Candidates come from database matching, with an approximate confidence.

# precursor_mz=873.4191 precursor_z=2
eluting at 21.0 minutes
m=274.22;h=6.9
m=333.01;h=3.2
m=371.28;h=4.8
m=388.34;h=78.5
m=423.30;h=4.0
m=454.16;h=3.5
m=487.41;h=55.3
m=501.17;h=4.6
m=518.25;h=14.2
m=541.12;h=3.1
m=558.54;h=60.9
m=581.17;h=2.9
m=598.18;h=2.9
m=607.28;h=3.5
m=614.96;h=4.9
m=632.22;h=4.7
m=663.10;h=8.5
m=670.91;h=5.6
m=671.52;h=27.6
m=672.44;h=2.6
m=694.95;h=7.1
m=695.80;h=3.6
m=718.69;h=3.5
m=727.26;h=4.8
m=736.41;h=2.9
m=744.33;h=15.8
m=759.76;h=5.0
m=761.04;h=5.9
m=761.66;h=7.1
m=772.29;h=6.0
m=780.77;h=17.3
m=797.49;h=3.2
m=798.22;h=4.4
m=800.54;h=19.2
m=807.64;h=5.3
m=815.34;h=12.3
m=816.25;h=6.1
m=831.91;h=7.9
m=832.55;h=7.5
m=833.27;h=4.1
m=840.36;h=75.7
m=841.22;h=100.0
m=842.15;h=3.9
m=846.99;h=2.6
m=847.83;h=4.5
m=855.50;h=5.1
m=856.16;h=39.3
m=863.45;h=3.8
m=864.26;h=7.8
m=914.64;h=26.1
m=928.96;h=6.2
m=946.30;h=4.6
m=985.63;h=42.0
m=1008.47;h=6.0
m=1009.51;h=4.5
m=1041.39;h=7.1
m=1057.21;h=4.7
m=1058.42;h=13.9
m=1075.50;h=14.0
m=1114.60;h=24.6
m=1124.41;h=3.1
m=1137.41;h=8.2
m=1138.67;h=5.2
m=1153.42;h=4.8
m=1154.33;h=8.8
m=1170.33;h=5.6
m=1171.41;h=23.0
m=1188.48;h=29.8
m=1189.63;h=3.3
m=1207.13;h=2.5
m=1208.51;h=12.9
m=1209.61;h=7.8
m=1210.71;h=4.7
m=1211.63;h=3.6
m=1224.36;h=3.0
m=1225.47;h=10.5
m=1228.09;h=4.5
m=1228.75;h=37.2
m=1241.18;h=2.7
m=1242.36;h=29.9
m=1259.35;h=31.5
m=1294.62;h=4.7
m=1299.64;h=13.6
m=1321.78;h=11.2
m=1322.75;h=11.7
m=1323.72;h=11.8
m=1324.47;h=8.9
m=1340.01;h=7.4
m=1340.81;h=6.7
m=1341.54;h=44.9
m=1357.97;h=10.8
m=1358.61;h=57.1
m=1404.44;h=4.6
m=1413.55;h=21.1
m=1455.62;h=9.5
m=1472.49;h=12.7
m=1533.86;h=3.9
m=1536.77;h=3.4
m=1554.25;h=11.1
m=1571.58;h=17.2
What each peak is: {"274.22": "y2 +VR", "388.34": "y3 +N", "487.41": "y4 +V", "558.54": "y5 +A", "671.52": "y6 +L", "800.54": "y7 +E", "914.64": "y8 +N", "985.63": "y9 +A", "1114.60": "y10 +E", "1228.75": "y11 +N", "1299.64": "y12 +A", "1413.55": "y13 +N", "518.25": "b5", "632.22": "b6 +N", "832.55": "b8 +EA", "946.30": "b9 +N", "1075.50": "b10 +E", "1188.48": "b11 +L", "1259.35": "b12 +A", "1358.61": "b13 +V", "1472.49": "b14 +N", "1571.58": "b15 +V", "371.28": "y3-NH3", "501.17": "b5-NH3", "744.33": "b7-NH3", "815.34": "b8-NH3", "1058.42": "b10-NH3", "1171.41": "b11-NH3", "1455.62": "b14-NH3", "672.44": "y6 isotope", "816.25": "b8-NH3 isotope", "1189.63": "b11 isotope"}
Candidate peptides:
1) NAM[+15.9949]NANEANELAVNVR [0.99]
Calculated monoisotopic mass: 1744.8162 Da
Intensity explained: 52%
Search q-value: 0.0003
Measured neutral mass: 1744.824 Da

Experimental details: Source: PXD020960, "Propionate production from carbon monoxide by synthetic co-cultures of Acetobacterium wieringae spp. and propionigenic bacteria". The study's record names Acetobacterium wieringae and Anaerotignum neopropionicum DSM 3847. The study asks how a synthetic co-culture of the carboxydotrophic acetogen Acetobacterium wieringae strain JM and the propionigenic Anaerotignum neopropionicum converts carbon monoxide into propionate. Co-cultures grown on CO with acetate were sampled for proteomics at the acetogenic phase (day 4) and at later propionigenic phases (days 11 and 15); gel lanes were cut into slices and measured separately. Recorded for this sample: strain: Acetobacterium wieringae strain JM + Anaerotignum neopropionicum DSM 3847; material: cell pellet; treatment: carbon monoxide with 20 mM acetate; medium: basal medium with 1 mM formate, 0.1 g/L yeast extract, 20 mM acetate, CO/N2/CO2 (50:30:20) headspace; time: day 4; extract: SDS lysate, in-gel trypsin digest; fraction: gel slice 1. Cleaved with trypsin. Setup: LTQ Orbitrap, CID. Expect fragment mass errors of up to 0.5 m/z.